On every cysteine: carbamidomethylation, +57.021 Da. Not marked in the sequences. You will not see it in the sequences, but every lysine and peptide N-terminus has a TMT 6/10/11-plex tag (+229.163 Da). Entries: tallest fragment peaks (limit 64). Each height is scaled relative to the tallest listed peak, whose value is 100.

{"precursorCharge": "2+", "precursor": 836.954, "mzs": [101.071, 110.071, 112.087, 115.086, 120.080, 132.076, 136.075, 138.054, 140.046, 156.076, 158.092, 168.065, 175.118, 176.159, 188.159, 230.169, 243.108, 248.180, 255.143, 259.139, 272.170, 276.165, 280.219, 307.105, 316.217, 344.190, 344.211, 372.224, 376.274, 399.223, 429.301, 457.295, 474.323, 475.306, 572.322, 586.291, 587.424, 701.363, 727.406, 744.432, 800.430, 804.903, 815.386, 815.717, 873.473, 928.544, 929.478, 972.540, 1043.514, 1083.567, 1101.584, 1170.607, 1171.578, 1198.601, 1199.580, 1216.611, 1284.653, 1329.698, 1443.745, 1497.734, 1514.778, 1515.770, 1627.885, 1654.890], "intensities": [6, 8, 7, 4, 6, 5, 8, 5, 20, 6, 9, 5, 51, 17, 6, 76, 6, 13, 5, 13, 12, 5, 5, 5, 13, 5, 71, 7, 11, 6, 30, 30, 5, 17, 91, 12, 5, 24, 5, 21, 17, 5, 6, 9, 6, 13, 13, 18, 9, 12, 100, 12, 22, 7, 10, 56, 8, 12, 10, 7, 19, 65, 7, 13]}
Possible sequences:
1. NIN[Deamidated]EVENQILTR (confidence 0.99)
PTMs: deamidation on N3
Formula: C68[13C]4H122N19[15N]O25
Monoisotopic mass: 1671.8995 Da
Matched intensity: 68%
Bond coverage: 11 of 11
Neutral mass: 1671.893 Da
Fragment matches:
101.071 imm(Q)
112.087 imm(R-17)
158.092 y(1)-17
175.118 y(1)
230.169 tag ion
243.108 internal-NQ
259.139 y(2)-17
276.165 y(2)
316.217 a(1)
344.211 b(1)
372.224 y(3)-17
429.301 a(2)
457.295 b(2)
572.322 b(3)
701.363 b(4)
727.406 y(6)-17
744.432 y(6)
800.430 b(5)
873.473 y(7)
929.478 b(6)
972.540 y(8)
1043.514 b(7)
1083.567 y(9)-18
1101.584 y(9)
1171.578 b(8)
1198.601 y(10)-18
1199.580 y(10)-17
1216.611 y(10)
1284.653 b(9)
1329.698 y(11)

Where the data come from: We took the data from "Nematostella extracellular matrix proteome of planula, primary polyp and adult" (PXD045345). Sample species: Nematostella vectensis. The sample: material: decellularized mesoglea (extracellular matrix). Digestion of the proteins employed trypsin. MS used: Q Exactive.